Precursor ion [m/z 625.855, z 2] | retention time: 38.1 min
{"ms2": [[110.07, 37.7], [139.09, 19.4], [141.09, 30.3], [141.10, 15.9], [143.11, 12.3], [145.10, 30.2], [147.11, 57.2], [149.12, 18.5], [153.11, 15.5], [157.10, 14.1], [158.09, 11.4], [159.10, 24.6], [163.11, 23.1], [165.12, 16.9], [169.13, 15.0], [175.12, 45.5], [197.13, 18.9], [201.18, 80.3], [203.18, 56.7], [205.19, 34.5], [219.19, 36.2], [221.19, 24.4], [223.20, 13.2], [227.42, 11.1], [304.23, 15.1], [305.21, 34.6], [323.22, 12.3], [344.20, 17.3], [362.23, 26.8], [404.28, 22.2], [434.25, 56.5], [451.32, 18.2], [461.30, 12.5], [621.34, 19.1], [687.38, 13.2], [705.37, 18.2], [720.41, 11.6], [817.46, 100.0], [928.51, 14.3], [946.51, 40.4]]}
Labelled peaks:
175.12  y1
621.34  y5
720.41  y6
817.46  y7
434.25  b1
158.09  y1-NH3
344.20  int(PVF)
Putative peptide: [iTRAQ8plex]-EPVFLGER
Est. probability: 99%
Modifications: an iTRAQ 8-plex tag on the N-terminus
Theoretical neutral mass: 1249.6973 Da
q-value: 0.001

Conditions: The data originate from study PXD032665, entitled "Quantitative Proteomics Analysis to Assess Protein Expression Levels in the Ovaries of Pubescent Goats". Sampled organism(s): Capra hircus. Proteins were cut into peptides with trypsin. Spectra from Q Exactive HF.